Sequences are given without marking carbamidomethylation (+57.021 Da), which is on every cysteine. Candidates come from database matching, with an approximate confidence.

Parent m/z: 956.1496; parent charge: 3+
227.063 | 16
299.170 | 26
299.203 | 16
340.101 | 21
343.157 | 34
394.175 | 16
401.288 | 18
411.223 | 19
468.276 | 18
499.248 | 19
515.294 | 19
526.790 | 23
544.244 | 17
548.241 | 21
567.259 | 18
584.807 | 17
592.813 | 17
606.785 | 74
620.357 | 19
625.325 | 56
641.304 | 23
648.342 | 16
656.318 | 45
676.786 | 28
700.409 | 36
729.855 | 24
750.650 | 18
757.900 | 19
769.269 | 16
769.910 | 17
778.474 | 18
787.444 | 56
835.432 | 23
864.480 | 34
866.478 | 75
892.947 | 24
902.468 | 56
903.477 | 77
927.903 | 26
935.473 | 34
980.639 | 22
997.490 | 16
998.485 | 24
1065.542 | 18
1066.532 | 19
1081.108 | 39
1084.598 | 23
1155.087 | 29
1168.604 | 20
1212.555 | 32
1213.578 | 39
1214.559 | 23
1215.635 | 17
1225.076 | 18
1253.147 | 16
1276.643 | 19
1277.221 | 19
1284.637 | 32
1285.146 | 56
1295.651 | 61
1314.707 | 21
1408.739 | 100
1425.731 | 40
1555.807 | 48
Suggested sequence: AVQPTQQLSVDQIFVM[Oxidation]YDSGNQLIR [0.99]
Chemical formula: C125H200N34O41S; Intensity explained: 45%; Backbone bonds with an ion: 12 of 24; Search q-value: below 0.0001; Neutral mass: 2865.427 Da; Order not fixed by the main ion series: A1-Q3, P4-Q6, Q7-L8, S9-Q12, G20-Q22, L23-R25
Fragment matches:
299.170  b3
343.157  int(VDQ)
394.175  int(FVM[Oxidation])
401.288  y3
606.785  y10^2+
625.325  b6
656.318  y11^2+
700.409  y6
729.855  y12^2+
787.444  y7
866.478  b8
902.468  y8
1065.542  y9
1212.555  y10
1284.637  y22^2+
1285.146  y22^2+ isotope
1295.651  b12
1408.739  b13
1555.807  b14

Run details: Proteolytic enzyme: trypsin. The instrument used was timsTOF Pro.